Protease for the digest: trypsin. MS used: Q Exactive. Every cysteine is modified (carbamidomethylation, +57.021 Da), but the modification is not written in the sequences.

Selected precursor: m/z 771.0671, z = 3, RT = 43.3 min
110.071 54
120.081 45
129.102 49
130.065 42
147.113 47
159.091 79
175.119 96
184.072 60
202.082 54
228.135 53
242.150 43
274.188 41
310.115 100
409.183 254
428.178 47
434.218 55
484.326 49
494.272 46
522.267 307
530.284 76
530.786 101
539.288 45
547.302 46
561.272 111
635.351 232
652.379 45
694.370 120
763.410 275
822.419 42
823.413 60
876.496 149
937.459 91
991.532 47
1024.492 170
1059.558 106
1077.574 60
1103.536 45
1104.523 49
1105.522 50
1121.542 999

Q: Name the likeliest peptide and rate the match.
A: DGHVILQLNSIPSNEFLCVR
Confidence: 0.99

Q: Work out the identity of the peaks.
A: 175.119 (y1), 274.188 (y2), 434.218 (y3), 547.302 (y4), 694.370 (y5), 823.413 (y6), 937.459 (y7), 1024.492 (y8), 1121.542 (y9), 561.272 (y9(2+)), 310.115 (b3), 409.183 (b4), 522.267 (b5), 635.351 (b6), 763.410 (b7), 876.496 (b8), 1077.574 (b10), 539.288 (b10(2+)), 1103.536 (y9-H2O), 1104.523 (y9-NH3), 1059.558 (b10-H2O), 494.272 (a5), 184.072 (int. NS-H2O), 202.082 (int. NS), 228.135 (int. LN), 242.150 (int. LQ), 428.178 (int. PSNE), 110.071 (imm. H), 120.081 (imm. F), 1105.522 (y9-NH3 13C)